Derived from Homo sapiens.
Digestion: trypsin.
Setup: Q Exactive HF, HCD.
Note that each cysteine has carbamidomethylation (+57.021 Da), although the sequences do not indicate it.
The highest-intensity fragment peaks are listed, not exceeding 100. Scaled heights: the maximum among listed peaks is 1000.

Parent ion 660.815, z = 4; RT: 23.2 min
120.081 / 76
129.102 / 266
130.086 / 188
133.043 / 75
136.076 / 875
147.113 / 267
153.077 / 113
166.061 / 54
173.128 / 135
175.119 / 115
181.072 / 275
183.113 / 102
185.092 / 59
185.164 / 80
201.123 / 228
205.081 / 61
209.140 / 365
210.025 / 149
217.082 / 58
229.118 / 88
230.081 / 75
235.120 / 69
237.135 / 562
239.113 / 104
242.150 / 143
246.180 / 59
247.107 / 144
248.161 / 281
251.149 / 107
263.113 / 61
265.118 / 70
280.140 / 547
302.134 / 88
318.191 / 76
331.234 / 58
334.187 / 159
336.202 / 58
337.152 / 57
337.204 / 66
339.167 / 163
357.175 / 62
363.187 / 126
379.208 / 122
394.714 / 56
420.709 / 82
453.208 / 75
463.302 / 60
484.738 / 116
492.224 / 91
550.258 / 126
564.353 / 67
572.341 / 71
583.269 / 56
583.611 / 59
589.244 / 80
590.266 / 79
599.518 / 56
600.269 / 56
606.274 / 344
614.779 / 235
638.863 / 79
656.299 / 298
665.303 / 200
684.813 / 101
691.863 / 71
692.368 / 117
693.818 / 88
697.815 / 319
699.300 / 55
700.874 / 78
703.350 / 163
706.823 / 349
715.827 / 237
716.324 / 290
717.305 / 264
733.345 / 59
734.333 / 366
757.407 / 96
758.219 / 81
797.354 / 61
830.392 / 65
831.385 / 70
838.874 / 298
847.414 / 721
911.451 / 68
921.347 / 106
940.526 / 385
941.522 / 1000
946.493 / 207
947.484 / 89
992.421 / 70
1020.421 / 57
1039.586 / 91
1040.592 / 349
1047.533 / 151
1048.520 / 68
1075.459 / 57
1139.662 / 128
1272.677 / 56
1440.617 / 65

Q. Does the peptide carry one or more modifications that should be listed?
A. None.

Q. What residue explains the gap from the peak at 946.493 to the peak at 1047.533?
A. The two peaks differ by 101.040; this matches threonine (T), residue mass 101.048.

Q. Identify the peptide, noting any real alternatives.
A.
#1 HVTDHIHAGMETTYTVLQNEDTK, almost certain

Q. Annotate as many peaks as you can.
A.
y1-H2O	129.102
y1-NH3	130.086
imm(Y)	136.076
y1	147.113
int. VT-CO	173.128
int. VT-H2O	183.113
int. VT	201.123
a2	209.140
int. TD	217.082
b6+++	235.120
b2	237.135
int. LQ	242.150
int. TY-H2O	247.107
y2	248.161
int. HI	251.149
int. TY	265.118
y3	363.187
int. IHAG	379.208
b7++	420.709
b4	453.208
b9++	484.738
y4	492.224
b10++	550.258
y5-NH3	589.244
b5	590.266
y5	606.274
b11++	614.779
b12++	665.303
b6	703.350
b13-H2O++	706.823
b13++	715.827
y6-H2O	716.324
y6-NH3	717.305
y6	734.333
b14++	797.354
y7-NH3	830.392
b15-H2O++	838.874
y7	847.414
b8	911.451
y8	946.493
y9	1047.533